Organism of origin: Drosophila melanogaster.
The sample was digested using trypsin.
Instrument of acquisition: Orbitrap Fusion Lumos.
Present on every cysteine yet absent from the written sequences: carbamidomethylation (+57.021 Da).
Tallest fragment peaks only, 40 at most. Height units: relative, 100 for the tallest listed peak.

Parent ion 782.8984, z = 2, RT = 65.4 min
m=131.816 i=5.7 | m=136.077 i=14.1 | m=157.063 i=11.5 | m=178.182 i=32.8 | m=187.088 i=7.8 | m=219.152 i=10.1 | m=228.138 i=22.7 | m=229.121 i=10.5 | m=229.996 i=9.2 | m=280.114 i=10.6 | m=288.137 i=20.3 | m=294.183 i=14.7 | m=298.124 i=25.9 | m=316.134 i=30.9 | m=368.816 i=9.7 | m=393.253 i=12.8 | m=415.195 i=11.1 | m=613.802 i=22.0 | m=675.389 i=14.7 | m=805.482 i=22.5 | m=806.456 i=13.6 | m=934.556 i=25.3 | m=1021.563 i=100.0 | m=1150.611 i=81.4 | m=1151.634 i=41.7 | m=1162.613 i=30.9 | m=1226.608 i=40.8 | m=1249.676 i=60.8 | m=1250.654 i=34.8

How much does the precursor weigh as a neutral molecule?
Computed: 1563.782 Da. Method: (m/z − 1.00728) × 2.

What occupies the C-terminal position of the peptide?
Lysine, i.e. K.

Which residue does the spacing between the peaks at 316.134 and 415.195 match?
They sit 99.061 apart, and that matches valine (V) (residue mass 99.068).

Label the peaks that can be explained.
229.121	int VE
288.137	a2
294.183	y2
298.124	b2-H2O
316.134	b2
393.253	y3
415.195	b3
805.482	y7
1021.563	y9
1150.611	y10
1249.676	y11

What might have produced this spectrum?
EWVESEADLLVFK
Conf.: 99%
Alternatives: n/a

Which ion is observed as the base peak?
At m/z 1021.563 the ion is y9, which denotes the last 9 residues (SEADLLVFK), charge 1+.

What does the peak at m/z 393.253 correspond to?
The annotation at m/z 393.253 is y3, which stands for the last 3 residues (VFK), charge 1+.

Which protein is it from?
Endoplasmic reticulum lectin 1 (Dmel\CG6766, Q9VKC7), residues 269 to 281; the same sequence is also encoded elsewhere (other genes: 1).

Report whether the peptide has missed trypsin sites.
No, none.